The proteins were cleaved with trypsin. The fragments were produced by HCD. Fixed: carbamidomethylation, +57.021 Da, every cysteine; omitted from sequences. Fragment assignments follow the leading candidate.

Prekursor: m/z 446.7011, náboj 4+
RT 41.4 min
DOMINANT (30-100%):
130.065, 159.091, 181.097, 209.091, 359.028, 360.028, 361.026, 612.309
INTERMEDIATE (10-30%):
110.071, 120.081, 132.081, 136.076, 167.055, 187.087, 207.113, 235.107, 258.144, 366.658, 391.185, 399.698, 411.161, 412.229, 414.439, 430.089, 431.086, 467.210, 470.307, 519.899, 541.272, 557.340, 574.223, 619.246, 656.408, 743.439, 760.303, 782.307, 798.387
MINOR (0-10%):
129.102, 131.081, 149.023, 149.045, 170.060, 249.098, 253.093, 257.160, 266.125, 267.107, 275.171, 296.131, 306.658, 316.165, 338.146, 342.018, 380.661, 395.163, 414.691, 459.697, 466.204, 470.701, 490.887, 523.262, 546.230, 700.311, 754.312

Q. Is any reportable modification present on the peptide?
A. No, there is none to report.

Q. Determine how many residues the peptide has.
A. Number of residues: 14.

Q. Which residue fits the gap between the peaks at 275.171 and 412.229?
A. Gap: 137.058 | Match: histidine (H) | Residue mass: 137.059

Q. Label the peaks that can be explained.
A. 110.071 imm H, 129.102 y1-H2O, 136.076 imm Y, 159.091 imm W, 181.097 y4 3+, 209.091 b2-H2O, 249.098 int EH-H2O, 253.093 int HD, 257.160 y2-H2O, 258.144 y2-NH3, 266.125 int HQ, 267.107 int EH, 275.171 y2, 306.658 y5 2+, 338.146 int AEH, 391.185 y6-NH3 2+, 399.698 y6 2+, 411.161 int SAHD, 412.229 y3, 414.439 y13 4+, 414.691 y13 4+ 13C, 466.204 int AEHQ, 467.210 y10 3+, 490.887 y11 3+, 519.899 y12 3+, 523.262 y4-H2O, 541.272 y4, 612.309 y5, 619.246 b6-H2O, 700.311 y10 2+, 782.307 b7-H2O, 798.387 y6

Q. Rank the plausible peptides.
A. EPSAHDYWWAEHQK
Match confidence: firm, 99%